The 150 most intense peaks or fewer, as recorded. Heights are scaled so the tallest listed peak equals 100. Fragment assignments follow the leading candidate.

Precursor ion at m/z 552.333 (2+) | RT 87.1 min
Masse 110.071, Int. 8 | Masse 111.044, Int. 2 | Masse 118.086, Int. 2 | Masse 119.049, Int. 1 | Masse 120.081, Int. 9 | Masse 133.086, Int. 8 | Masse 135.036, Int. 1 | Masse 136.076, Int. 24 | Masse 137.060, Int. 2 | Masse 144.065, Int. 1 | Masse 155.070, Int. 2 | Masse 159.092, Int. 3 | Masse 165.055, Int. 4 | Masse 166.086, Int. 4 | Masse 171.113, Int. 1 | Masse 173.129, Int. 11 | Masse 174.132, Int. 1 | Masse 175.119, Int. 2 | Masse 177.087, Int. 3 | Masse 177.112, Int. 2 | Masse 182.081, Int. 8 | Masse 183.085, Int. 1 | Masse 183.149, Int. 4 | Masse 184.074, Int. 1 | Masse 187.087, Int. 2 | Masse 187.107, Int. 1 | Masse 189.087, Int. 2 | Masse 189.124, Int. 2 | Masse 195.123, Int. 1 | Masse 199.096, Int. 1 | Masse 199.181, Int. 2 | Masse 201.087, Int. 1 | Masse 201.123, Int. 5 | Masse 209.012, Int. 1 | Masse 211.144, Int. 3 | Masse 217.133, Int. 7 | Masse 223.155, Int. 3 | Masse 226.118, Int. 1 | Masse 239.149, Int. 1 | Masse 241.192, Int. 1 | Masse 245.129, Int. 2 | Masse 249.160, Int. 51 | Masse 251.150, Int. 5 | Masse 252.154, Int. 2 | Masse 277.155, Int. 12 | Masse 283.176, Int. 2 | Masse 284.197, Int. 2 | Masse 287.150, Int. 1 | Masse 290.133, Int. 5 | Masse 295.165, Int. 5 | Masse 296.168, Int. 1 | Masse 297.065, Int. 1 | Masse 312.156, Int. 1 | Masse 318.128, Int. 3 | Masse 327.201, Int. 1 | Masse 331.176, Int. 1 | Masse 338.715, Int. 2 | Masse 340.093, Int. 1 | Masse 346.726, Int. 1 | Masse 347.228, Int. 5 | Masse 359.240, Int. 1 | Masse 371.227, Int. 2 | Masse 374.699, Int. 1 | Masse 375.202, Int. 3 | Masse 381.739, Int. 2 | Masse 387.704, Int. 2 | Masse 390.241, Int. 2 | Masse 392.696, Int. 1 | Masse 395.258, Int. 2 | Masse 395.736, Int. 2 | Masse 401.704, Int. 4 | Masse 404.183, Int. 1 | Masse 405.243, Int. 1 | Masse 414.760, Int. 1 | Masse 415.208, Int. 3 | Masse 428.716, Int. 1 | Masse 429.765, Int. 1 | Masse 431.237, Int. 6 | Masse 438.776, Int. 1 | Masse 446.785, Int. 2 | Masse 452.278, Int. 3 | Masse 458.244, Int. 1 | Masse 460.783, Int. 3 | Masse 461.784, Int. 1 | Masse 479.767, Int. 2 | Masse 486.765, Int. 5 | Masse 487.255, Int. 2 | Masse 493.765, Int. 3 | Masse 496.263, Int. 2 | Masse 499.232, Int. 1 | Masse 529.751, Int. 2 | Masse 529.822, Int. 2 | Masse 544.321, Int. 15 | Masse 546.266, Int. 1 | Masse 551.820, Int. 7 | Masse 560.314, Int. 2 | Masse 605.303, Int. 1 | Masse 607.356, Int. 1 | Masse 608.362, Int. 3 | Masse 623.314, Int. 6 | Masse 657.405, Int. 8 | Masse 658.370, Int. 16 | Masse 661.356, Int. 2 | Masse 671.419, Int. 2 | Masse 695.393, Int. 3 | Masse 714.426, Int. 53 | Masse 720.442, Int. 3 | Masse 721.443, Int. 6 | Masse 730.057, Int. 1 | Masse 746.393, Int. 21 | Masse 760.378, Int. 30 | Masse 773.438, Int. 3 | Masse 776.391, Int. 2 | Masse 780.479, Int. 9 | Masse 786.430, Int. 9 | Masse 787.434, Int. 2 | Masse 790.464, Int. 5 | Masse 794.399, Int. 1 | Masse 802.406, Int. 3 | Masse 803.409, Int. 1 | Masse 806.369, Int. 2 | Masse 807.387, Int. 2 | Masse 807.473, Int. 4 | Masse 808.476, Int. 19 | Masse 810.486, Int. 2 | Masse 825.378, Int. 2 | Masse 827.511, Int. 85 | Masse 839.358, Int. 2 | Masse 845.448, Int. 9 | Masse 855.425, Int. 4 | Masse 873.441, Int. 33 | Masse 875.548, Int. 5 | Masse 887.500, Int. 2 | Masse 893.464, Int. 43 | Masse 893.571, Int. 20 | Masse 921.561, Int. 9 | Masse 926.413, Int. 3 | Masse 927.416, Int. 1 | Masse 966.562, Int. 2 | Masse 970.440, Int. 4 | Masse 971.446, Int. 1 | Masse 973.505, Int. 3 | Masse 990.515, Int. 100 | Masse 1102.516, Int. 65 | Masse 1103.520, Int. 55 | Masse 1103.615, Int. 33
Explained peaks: 175.119 y1 +R, 431.237 y3 +QQ, 544.321 y4 +L, 657.405 y5 +L, 714.426 y6 +G, 827.511 y7 +I, 277.155 b2 +YI, 390.241 b3 +I, 810.486 y7-NH3, 249.160 a2, 284.197 IIG internal, 136.076 Imm-Y
Putative peptide: YIIGLLQQR (99%)
Modified residues: none
Elemental formula: C51H86N14O13
Calculated mass: 1102.6499 Da
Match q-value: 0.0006
Source protein: F-box/LRR-repeat protein 5 (FBXL5, Q9UKA1)
Protein positions: 64-72
Measured neutral mass: 1102.651 Da
Likely also present: HLKDLISLY (2+, m/z 551.32): 182.081 y1, 251.150 b2, 295.165 y2, 607.356 b5, 608.362 y5, 720.442 b6, 807.473 b7

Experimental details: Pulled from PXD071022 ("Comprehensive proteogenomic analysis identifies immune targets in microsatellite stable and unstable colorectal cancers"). Source organism: Homo sapiens. Experimental condition: material: primary tumor tissue (colon); clinical group: colorectal adenocarcinoma; extract: HLA class I peptides (W6/32 immunoprecipitation). Undigested sample; no protease applied. Note that the instrument was Orbitrap Ascend.